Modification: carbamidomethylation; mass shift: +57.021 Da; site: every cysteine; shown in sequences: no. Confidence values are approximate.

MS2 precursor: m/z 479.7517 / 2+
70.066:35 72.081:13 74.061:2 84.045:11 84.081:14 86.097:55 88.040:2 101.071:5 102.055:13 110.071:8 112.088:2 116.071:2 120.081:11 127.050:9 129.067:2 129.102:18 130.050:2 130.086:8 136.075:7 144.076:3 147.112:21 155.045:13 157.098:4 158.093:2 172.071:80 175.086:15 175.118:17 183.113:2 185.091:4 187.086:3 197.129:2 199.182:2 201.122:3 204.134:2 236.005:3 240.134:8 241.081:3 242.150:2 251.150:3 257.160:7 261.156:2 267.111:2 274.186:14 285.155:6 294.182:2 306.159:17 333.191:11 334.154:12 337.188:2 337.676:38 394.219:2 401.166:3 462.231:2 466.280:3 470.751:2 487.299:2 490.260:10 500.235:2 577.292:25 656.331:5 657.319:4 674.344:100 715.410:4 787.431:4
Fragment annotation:
| m/z | ion |
|---|---|
| 674.34 | y(6) |
| 172.07 | b(2) |
| 86.10 | L/I immonium |
| 337.68 | y(6) 2+ |
| 70.07 | P immonium |
| 577.29 | y(5) |
| 175.12 | y(1) |
| 274.19 | y(2) |
| 72.08 | V immonium |
| 102.06 | E immonium |
| 155.05 | b(2)-NH3 |
| 84.05 | E-H2O immonium |
| 490.26 | y(4) |
| 257.16 | a(3) |
| 285.16 | b(3) |
| 656.33 | y(6)-H2O |
| 157.10 | PS-CO internal |
| 657.32 | y(6)-NH3 |
| 787.43 | y(7) |
| 185.09 | PS internal |
| 144.08 | a(2) |
| 401.17 | PSSE internal |
| 500.24 | PSSEV internal |
| 394.22 | y(7) 2+ |
| 158.09 | y(1)-NH3 |
| 112.09 | R-NH3 immonium |
Proposed peptide: GNLPSSEVR
Certainty: high, 99%
PTMs: none; Chemical formula: C39H67N13O15; Monoisotopic mass: 957.4880 Da; Precursor error: +0.9 ppm; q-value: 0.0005; Protein: Tumor necrosis factor alpha-induced protein 2 (Tnfaip2, Q61333); Protein positions: 657-665; Neutral mass: 957.489 Da

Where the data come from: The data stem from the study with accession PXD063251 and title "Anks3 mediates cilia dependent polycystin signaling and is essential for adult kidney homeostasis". Organism(s): Mus musculus. Experimental condition: strain: Pkd1 flox/flox; Pax8rtTA; TetOCre; material: primary kidney cell culture; extract: anti-Anks3 immunoprecipitate, 75 kDa gel band. The peptides come from proteins digested with trypsin. What were the spectra measured on? Q Exactive Plus.